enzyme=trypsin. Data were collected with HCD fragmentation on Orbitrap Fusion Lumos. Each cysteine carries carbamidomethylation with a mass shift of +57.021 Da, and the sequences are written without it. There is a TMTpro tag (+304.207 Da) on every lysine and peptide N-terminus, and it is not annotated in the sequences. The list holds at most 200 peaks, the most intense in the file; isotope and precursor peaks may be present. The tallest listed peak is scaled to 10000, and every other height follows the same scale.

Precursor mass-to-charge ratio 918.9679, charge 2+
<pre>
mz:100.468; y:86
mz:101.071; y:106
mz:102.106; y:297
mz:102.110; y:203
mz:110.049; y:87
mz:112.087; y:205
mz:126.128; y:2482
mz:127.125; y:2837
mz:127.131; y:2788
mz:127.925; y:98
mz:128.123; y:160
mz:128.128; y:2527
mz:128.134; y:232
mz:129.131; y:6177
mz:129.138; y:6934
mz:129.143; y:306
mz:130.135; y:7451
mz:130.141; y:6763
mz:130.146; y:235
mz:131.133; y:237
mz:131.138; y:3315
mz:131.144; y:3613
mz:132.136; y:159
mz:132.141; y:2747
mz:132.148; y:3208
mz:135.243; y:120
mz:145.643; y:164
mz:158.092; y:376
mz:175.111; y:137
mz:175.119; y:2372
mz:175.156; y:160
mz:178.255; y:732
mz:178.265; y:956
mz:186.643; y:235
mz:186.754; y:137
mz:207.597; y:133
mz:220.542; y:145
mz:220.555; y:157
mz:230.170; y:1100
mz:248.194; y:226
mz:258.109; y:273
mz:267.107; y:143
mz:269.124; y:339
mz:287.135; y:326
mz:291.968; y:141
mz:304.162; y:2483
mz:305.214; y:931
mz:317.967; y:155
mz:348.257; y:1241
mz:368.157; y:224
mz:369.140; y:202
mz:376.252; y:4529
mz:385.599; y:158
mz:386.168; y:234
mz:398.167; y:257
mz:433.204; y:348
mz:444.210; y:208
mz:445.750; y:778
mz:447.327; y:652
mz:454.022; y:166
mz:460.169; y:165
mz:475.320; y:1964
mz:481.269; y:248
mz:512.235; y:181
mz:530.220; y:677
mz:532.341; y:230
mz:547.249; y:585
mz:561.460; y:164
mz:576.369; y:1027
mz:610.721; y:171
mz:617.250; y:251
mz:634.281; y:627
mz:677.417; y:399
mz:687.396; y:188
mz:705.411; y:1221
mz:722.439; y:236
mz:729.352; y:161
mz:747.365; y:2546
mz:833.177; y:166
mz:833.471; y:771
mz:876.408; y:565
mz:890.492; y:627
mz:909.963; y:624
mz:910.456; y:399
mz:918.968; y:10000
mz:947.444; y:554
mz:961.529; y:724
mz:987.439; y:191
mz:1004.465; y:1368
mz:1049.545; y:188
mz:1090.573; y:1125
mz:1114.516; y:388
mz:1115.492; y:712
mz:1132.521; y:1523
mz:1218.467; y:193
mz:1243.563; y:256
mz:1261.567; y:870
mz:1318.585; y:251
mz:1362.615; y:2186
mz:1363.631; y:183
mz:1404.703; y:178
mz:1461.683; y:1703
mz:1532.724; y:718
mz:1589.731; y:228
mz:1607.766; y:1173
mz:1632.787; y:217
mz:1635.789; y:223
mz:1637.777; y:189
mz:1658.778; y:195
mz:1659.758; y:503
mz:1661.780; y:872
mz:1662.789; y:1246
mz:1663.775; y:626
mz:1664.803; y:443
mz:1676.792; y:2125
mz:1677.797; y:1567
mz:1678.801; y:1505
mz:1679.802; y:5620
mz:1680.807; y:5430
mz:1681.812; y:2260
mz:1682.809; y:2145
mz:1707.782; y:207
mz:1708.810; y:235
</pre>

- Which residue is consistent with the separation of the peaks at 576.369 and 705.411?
  The match is glutamate (E): gap 129.042, residue mass 129.043.

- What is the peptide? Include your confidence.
  AVTEQGAELSNEER (prob. 99%)

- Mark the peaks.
  immonium Q 101.071, immonium R-NH3 112.087, reporter 126.128, reporter 127.125, reporter 127.131, reporter 128.123, reporter 128.128, reporter 128.134, reporter 129.131, reporter 129.138, reporter 129.143, reporter 130.135, reporter 130.141, reporter 130.146, reporter 131.133, reporter 131.138, reporter 131.144, reporter 132.136, reporter 132.141, reporter 132.148, y1-NH3 158.092, y1 175.119, int(EQ) 258.109, y2-NH3 287.135, y2 304.162, whole tag 305.214, a1 348.257, b1 376.252, int(EQGA) 386.168, y3 433.204, int(ELSN) 444.210, a2 447.327, int(SNEE) 460.169, b2 475.320, y4-NH3 530.220, y4 547.249, b3 576.369, y5-NH3 617.250, y5 634.281, a4 677.417, b4-H2O 687.396, b4 705.411, y6-H2O 729.352, y6 747.365, b5 833.471, y7 876.408, b6 890.492, precursor-H2O++ 909.963, precursor++ 918.968, y8 947.444, b7 961.529, y9-NH3 987.439, y9 1004.465, b8 1090.573, y10-H2O 1114.516, y10-NH3 1115.492, y10 1132.521, y11-H2O 1243.563, y11 1261.567, y12 1362.615, y13 1461.683

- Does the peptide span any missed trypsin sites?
  Zero.